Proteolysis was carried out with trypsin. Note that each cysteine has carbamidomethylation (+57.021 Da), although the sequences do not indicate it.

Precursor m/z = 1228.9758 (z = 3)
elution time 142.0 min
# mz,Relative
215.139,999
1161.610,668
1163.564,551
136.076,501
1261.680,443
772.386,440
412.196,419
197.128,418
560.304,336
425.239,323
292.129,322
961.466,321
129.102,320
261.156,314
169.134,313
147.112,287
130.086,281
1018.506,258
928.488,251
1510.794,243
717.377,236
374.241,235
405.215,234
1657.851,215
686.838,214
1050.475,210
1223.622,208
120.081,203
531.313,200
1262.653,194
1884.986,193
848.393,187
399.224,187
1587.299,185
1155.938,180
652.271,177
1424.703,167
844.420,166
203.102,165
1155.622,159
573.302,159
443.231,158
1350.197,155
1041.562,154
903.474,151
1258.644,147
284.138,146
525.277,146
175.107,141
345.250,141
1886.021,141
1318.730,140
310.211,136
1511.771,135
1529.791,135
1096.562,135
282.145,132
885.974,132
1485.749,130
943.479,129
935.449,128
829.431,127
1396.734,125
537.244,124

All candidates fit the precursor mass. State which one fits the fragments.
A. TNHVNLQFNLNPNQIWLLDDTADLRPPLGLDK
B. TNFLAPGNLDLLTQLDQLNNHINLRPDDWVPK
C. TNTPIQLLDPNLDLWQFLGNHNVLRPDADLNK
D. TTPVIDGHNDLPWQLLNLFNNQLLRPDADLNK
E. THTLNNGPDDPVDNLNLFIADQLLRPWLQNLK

Best fit: D

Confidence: 99%
Fragment assignments:
y30+++ 1161.61
b11+ 1163.56
y21++ 1261.68
y7+ 772.39
int PWQ 412.20
y5+ 560.30
int PVID 425.24
y1-H2O+ 129.10
y2+ 261.16
y1+ 147.11
y1-NH3+ 130.09
y8+ 928.49
y13+ 1510.79
y3+ 374.24
y14+ 1657.85
b10+ 1050.48
imm. F 120.08
y16+ 1884.99
b4+ 399.22
y27++ 1587.30
b15++ 844.42
b2+ 203.10
y9+ 1041.56
int LPWQ 525.28
a2+ 175.11
int PVI 310.21
y26++ 1529.79
b3-H2O+ 282.15
y15++ 885.97
b9+ 935.45
y14++ 829.43
y12+ 1396.73